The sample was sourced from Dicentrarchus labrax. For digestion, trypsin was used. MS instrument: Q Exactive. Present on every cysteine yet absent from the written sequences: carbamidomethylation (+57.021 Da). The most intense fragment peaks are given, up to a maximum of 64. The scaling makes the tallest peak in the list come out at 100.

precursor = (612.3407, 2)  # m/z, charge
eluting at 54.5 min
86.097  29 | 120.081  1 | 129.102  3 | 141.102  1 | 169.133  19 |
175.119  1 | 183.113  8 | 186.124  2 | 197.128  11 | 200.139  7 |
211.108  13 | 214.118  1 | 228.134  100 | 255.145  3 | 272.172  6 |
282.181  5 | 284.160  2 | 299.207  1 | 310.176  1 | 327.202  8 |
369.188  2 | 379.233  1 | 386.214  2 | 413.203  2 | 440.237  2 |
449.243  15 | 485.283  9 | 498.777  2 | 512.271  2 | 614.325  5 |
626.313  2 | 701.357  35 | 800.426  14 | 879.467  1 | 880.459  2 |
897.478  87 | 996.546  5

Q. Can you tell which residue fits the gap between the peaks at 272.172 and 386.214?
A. Gap 114.042: asparagine (N), residue mass 114.043.

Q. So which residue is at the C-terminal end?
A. That is arginine (R).

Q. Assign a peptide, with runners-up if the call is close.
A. LNVPVSEVNPR
Conf.: 99%

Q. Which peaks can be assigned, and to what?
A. 86.097: L/I immonium, 169.133: int(VP-CO), 175.119: y_1, 186.124: int(NV-CO), 197.128: int(VP), 200.139: a_2, 211.108: b_2-NH3, 214.118: int(NV), 228.134: b_2, 255.145: y_2-NH3, 272.172: y_2, 284.160: int(PVS), 299.207: a_3, 310.176: b_3-NH3, 327.202: b_3, 369.188: y_3-NH3, 386.214: y_3, 413.203: int(PVSE), 440.237: y_8-H2O++, 449.243: y_8++, 485.283: y_4, 498.777: y_9++, 512.271: int(PVSEV), 614.325: y_5, 626.313: int(PVSEVN), 701.357: y_6, 800.426: y_7, 879.467: y_8-H2O, 880.459: y_8-NH3, 897.478: y_8, 996.546: y_9

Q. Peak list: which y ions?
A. y1, y2, y3, y4, y5, y6, y7, y8 and y9.